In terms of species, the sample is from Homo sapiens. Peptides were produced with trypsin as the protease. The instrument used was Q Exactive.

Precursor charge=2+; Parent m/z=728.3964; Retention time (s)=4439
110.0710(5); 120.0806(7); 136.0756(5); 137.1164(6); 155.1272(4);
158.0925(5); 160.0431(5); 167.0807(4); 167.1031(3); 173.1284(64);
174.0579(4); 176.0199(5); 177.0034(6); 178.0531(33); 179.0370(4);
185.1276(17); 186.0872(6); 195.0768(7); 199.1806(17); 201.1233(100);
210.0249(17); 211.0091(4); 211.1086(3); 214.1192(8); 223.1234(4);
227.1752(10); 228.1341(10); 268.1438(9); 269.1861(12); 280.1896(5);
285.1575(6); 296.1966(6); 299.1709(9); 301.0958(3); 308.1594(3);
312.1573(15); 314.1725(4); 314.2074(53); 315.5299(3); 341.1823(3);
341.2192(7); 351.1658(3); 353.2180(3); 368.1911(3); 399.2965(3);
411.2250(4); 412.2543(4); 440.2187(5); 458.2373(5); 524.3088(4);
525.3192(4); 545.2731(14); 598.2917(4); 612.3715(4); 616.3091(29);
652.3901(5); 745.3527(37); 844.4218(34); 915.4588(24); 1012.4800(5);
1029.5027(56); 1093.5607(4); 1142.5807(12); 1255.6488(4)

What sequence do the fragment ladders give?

The neutral mass calculated from the precursor m/z 728.3964 and charge 2+ is 1454.778 Da.

Series: y; read from: C-terminus; start: water plus a proton (19.018):
y1 185.1276: +166.1098 = R(+10.01)
y3 458.2373: +273.1097 = possibly C(+57.02) + L/I, or S + W (order not shown)
y4 545.2731: +87.0358 = S
y5 616.3091: +71.0360 = A
y6 745.3527: +129.0436 = E
y7 844.4218: +99.0691 = V
y8 915.4588: +71.0370 = A
y9 1029.5027: +114.0439 = N
y10 1142.5807: +113.0780 = L/I
Remaining mass between the last y ion and MH+: 313.20 = a stretch that the mass alone does not identify

b ladder, read from the N-terminal end, beginning with a proton (1.007):
b2 201.1233: +200.1160 = possibly L/I + S, or T + V (order not shown)
b3 314.2074: +113.0841 = L/I
b? 612.3715: +298.1641 = a stretch that the mass alone does not identify

So far the sequence reads (200.1160 Da)LLNAVEAS(273.1097 Da)R(+10), with masses in place of the unread parts. Each L may be isoleucine.

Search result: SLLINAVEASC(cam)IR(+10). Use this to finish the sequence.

200.1160 Da is SL, whose residues add up to 200.116.
273.1097 Da is C(cam)I, whose residues add up to 273.115.
The whole peptide comes to 1454.779 Da, against 1454.778 measured.

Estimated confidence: 0.99
Assignments: 158.0925 internal NA-CO | 173.1284 a(2)+ | 185.1276 y(1)+ | 186.0872 internal NA | 199.1806 internal LL-CO | 201.1233 b(2)+ | 227.1752 internal LL | 228.1341 internal IN | 285.1575 internal NAV | 296.1966 b(3)-H2O+ | 299.1709 internal INA | 314.2074 b(3)+ | 341.2192 internal LIN | 412.2543 internal LINA | 458.2373 y(3)+ | 524.3088 b(5)-NH3+ | 545.2731 y(4)+ | 612.3715 b(6)+ | 616.3091 y(5)+ | 745.3527 y(6)+ | 844.4218 y(7)+ | 915.4588 y(8)+ | 1012.4800 y(9)-NH3+ | 1029.5027 y(9)+ | 1142.5807 y(10)+